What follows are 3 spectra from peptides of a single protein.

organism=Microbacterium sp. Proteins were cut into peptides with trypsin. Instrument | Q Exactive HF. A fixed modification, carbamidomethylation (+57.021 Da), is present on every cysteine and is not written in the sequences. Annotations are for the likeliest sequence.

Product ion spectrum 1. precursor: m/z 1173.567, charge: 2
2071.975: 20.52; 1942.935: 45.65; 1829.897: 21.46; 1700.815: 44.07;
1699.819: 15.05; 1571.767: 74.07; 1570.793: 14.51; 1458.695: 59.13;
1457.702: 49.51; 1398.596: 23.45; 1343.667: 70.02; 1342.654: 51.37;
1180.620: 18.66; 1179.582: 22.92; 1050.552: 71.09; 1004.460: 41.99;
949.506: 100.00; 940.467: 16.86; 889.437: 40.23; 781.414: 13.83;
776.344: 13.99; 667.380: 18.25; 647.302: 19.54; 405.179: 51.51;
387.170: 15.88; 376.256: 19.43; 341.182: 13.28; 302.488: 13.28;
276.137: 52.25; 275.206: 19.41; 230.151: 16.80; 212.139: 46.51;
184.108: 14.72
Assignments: y2+ 275.206, y3+ 376.256, y6+ 667.380, y7+ 781.414, y9+ 949.506, y10+ 1050.552, y11+ 1179.582, y12+ 1342.654, y13+ 1457.702, y14+ 1570.793, y15+ 1699.819, b2+ 276.137, b3+ 405.179, b5+ 647.302, b6+ 776.344, b7+ 889.437, b8+ 1004.460, b2-CH4SO+ 212.139, b3-CH4SO+ 341.182, b3-H2O+ 387.170, internal-TK 230.151, y12+ isotope 1343.667, y13+ isotope 1458.695
Hits:
- M(+15.99)KELEELDYETPANSGFTKK 0.99

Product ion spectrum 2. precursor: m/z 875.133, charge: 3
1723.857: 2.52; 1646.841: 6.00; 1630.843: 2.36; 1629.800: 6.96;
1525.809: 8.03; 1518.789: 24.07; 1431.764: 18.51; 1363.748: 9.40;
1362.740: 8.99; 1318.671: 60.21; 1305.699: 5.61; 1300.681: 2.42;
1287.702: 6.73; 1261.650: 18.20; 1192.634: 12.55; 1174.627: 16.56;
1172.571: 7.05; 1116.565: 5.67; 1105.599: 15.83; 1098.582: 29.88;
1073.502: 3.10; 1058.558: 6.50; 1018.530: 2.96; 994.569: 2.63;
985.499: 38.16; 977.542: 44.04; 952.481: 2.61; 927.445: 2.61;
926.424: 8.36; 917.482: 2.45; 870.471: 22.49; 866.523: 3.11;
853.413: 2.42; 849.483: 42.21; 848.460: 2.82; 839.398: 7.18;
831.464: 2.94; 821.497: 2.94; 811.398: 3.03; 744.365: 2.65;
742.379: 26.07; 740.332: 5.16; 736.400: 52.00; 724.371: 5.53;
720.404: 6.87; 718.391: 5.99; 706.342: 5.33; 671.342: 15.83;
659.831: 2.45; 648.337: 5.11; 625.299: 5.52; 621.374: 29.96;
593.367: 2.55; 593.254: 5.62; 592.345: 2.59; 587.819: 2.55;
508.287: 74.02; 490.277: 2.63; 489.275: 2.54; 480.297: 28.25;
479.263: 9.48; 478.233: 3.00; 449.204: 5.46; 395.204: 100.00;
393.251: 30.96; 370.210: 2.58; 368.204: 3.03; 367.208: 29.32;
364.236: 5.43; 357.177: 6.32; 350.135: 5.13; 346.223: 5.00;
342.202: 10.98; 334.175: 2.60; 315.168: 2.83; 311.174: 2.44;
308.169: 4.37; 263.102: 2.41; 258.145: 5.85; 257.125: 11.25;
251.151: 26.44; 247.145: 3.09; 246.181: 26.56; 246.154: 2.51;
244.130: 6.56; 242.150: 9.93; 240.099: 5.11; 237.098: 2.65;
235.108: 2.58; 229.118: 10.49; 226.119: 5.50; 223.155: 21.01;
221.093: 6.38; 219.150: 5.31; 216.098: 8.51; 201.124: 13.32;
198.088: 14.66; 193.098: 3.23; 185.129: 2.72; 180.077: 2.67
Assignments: y2+ 246.181, y3+ 393.251, y5+ 671.342, y6+ 742.379, y7+ 870.471, y8+ 985.499, y9+ 1098.582, y10+ 1261.650, y11+ 1318.671, y12+ 1431.764, y13+ 1518.789, y14+ 1646.841, b3+ 258.145, b4+ 395.204, b5+ 508.287, b6+ 621.374, b7+ 736.400, b8+ 849.483, b9+ 977.542, b9++ 489.275, b10+ 1105.599, b11+ 1192.634, b13+ 1362.740, b14+ 1525.809, b19++ 1058.558, y6-H2O+ 724.371, b5-H2O+ 490.277, b7-H2O+ 718.391, b11-H2O+ 1174.627, b11-H2O++ 587.819, b12-H2O+ 1287.702, a4+ 367.208, a5+ 480.297, internal-GY-CO 193.098, internal-QS-H2O 198.088, internal-SL 201.124, internal-QS 216.098, internal-FV-CO 219.150, internal-GY 221.093, internal-IH-CO 223.155, internal-ID 229.118, internal-AY 235.108, internal-LQ 242.150, internal-DK 244.130, internal-FV 247.145, internal-IH 251.151, internal-QQ 257.125, internal-DF 263.102, internal-DKA 315.168, internal-LGY 334.175, internal-IID 342.202, internal-AYD 350.135, internal-DLQ 357.177, internal-IHI 364.236, internal-LQQ 370.210, internal-GYID 449.204, internal-DKAY 478.233, internal-HIID 479.263, b13+ isotope 1363.748
Hits:
- SGIHIIDLQQSLGYIDKAYDFVK 0.99

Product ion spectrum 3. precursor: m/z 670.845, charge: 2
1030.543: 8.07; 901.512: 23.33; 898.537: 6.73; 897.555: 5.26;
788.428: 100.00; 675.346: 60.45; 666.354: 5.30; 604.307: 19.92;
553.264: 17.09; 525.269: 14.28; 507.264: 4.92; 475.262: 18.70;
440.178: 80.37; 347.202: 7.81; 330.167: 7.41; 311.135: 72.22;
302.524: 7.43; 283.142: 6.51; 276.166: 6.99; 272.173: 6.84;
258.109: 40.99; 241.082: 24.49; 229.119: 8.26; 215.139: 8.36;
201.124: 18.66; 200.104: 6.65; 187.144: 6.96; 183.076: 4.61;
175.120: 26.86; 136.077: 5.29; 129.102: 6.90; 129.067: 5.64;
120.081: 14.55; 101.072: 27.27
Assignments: y1+ 175.120, y2+ 276.166, y3+ 347.202, y4+ 475.262, y5+ 604.307, y6+ 675.346, y7+ 788.428, y8+ 901.512, y9+ 1030.543, b2+ 183.076, b3+ 311.135, b4+ 440.178, b5+ 553.264, b6+ 666.354, y9-NH3++ 507.264, a3+ 283.142, a5+ 525.269, internal-AQ 200.104, internal-QE 258.109, Q immonium 101.072
Hits:
- (-17.03)-QAQEILAEQATR 0.99

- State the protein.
  30S ribosomal protein S2 (rpsB, A0ACD4B1K3, Microbacterium maritypicum).

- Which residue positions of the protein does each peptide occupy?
  SGIHIIDLQQSLGYIDKAYDFVK (36-58), QAQEILAEQATR (75-86), MKELEELDYETPANSGFTKK (114-133).

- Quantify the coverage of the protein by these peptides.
  In residues: 55 of 316, or 17%.